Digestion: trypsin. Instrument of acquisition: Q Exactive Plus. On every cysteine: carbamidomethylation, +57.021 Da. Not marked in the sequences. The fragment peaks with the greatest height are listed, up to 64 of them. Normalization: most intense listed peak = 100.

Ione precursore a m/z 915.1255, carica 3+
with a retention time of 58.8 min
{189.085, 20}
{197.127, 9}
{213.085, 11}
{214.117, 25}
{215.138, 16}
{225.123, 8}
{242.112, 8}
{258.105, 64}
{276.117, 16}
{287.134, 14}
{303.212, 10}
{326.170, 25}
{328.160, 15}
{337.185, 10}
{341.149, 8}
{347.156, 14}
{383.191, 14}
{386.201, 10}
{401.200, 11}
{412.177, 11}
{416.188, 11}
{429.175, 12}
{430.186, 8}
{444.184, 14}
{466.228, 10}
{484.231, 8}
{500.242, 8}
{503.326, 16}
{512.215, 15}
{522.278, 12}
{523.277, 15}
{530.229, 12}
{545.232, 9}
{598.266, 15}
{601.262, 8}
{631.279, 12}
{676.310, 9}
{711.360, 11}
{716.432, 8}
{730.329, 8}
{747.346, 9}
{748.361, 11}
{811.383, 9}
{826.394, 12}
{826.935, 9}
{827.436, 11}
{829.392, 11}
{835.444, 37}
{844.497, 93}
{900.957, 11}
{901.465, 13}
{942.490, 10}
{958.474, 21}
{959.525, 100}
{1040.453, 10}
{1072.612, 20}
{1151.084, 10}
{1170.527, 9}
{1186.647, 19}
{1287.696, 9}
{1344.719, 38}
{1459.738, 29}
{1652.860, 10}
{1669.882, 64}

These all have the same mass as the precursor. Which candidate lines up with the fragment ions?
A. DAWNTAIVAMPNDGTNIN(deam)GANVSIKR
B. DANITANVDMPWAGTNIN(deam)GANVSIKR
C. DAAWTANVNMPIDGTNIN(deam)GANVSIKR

The answer is C.

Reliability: 99%
Explained peaks:
mz,ion
214.117,internal NV
258.105,b3
287.134,internal TAN
303.212,y2
326.170,internal PID
328.160,internal NVN
383.191,internal PIDG
386.201,internal TANV
416.188,a4
444.184,b4
503.326,y4
545.232,b5
598.266,b6-18
716.432,y6
811.383,b8-18
826.935,y16-17^2+
827.436,y16-17^2+ 13C
829.392,b8
835.444,y16^2+
844.497,y8
900.957,y17^2+
901.465,y17^2+ 13C
942.490,y9-17
959.525,y9
1072.612,y10
1186.647,y11
1287.696,y12
1344.719,y13
1459.738,y14
1652.860,y16-17
1669.882,y16